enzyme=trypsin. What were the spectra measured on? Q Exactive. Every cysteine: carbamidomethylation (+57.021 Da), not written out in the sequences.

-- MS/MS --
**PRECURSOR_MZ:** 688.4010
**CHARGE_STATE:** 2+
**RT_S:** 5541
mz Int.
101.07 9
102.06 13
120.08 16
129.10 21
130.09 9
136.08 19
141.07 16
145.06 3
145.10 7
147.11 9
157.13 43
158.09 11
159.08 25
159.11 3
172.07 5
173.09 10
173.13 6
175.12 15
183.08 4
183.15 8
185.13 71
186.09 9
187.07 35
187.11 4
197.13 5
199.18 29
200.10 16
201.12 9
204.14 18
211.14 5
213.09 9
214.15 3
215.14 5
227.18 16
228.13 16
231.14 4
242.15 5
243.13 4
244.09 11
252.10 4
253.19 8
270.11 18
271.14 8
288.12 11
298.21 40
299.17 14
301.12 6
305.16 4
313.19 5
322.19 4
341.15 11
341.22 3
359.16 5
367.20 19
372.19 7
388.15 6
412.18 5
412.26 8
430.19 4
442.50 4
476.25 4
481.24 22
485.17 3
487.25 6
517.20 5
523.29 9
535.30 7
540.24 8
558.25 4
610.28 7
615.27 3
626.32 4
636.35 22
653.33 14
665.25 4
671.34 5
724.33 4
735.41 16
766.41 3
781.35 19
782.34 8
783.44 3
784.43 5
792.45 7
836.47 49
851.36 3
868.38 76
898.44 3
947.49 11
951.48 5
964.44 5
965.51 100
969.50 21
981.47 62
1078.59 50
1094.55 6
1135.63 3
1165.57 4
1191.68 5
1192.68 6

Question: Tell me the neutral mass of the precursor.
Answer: It comes to 1374.787 Da, via (m/z − 1.00728) × 2.

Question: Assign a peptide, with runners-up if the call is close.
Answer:
  ALLIETVTNVFR (prob. 0.99)

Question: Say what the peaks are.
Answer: 175.12 = y1 +R; 322.19 = y2 +F; 535.30 = y4 +NV; 636.35 = y5 +T; 735.41 = y6 +V; 836.47 = y7 +T; 965.51 = y8 +E; 1078.59 = y9 +I; 1191.68 = y10 +L; 185.13 = b2 +AL; 298.21 = b3 +L; 158.09 = y1-17; 305.16 = y2-17; 947.49 = y8-18; 157.13 = a2; 102.06 = imm. E; 120.08 = imm. F

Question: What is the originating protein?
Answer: Histidine--tRNA ligase (hisS, A0AA87NP12, Treponema medium), residues 33 to 44.

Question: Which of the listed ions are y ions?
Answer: y1, y2, y4, y5, y6, y7, y8, y9 and y10.